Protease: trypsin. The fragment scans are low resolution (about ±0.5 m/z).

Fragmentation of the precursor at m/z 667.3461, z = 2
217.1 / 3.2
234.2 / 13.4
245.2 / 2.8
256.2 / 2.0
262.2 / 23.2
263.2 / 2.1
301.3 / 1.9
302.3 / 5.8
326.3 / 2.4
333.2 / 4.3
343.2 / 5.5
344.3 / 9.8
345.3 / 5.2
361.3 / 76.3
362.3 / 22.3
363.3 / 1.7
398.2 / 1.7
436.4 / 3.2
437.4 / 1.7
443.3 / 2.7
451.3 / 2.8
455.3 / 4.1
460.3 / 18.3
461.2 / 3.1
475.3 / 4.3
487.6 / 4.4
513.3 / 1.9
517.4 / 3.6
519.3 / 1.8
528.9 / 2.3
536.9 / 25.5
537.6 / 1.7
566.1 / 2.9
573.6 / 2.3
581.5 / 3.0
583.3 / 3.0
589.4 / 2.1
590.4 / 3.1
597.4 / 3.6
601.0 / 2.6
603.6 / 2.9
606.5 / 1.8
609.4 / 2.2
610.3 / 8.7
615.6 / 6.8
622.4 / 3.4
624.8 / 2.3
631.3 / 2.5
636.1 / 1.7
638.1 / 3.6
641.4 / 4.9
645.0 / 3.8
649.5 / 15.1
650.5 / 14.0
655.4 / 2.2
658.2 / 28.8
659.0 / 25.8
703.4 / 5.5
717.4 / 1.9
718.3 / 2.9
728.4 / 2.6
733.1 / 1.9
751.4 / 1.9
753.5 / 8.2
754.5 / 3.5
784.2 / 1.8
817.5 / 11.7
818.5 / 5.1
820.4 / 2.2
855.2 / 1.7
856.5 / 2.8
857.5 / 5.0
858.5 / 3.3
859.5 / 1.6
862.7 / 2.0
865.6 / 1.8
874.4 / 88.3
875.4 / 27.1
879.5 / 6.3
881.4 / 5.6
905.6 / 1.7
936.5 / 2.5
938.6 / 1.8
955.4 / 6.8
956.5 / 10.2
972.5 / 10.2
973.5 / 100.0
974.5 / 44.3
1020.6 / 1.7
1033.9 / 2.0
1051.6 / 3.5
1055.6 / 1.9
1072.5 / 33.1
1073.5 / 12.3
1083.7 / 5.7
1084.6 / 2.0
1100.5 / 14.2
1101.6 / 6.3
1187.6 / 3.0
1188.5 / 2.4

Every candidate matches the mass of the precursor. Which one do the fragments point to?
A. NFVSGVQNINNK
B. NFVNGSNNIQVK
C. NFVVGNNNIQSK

C
Matches among the b and y ions: 10 for A, 12 for B and 21 for C.

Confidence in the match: confident
Identified fragments: y2-NH3 (217.1); y2 or a2 (234.2); b2-NH3 (245.2); b2 (262.2); a3 (333.2); b3-NH3 or y3-H2O (344.3); b3 (361.3); b4-NH3 (443.3); b4 (460.3); b4 isotope (461.2); y4 (475.3); b5 (517.4); y10++ (536.9); y5 (589.4); y11++ (610.3); b6 (631.3); precursor-H2O++ (658.2); y6 (703.4); b7-NH3 (728.4); y7 (817.5); y7 isotope (818.5); y8-H2O (856.5); y8-NH3 (857.5); y8-NH3 isotope (858.5); y8 (874.4); y8 isotope (875.4); y9-NH3 (956.5); b9 (972.5); y9 (973.5); y9 isotope (974.5); y10 (1072.5); y10 isotope (1073.5); b10 (1100.5); b10 isotope (1101.6); b11 (1187.6); b11 isotope (1188.5)